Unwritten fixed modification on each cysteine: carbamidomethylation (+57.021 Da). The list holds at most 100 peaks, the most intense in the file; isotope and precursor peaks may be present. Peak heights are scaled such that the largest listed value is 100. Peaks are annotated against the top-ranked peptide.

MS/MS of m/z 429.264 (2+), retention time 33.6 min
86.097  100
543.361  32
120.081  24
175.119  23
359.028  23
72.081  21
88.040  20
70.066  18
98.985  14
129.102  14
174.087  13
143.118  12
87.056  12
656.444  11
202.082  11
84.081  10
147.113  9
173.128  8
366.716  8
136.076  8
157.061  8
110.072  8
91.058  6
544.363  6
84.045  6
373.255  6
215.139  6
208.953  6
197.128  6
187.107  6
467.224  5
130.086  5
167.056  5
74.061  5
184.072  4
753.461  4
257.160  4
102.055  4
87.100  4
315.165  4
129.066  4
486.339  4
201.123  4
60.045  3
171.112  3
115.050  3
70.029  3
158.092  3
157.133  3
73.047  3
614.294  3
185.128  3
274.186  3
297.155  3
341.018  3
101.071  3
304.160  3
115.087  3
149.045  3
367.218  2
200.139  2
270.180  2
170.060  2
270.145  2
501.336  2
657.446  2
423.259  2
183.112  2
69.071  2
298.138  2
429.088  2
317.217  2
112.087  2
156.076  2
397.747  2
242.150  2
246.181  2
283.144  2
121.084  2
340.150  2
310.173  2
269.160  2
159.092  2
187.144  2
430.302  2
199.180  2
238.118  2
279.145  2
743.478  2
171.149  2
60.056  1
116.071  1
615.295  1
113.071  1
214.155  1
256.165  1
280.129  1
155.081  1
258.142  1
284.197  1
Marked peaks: 60.045: imm(S); 72.081: imm(V); 86.097: imm(L/I); 87.056: a(1); 87.100: imm(L/I) iso1; 112.087: imm(R-NH3); 143.118: int LG-CO; 158.092: y(1)-NH3; 171.112: int LG; 173.128: int SL-CO; 174.087: a(2); 175.119: y(1); 183.112: int SL-H2O; 184.072: b(2)-H2O; 201.123: int SL; 202.082: b(2); 257.160: y(2)-NH3; 258.142: int SLG; 270.180: int GLV; 274.186: y(2); 284.197: int LGL; 297.155: b(3)-H2O; 298.138: b(3)-NH3; 315.165: b(3); 373.255: y(3); 486.339: y(4); 543.361: y(5); 544.363: y(5) iso1; 656.444: y(6); 657.446: y(6) iso1; 743.478: y(7)
Shortlist:
- NSLGLVVR | 99%
Mods: none | Calculated mass: 856.5131 Da | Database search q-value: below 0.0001 | Source protein: GST N-terminal domain-containing protein (PTTT1_LOCUS29543, A0A8J9S9M7) | Species: Phaeodactylum tricornutum | Neutral mass: 856.513 Da

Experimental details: Material from Phaeodactylum tricornutum was analysed. Recorded for this sample: material: cells. The digest was prepared with trypsin. The data come from Q Exactive Plus.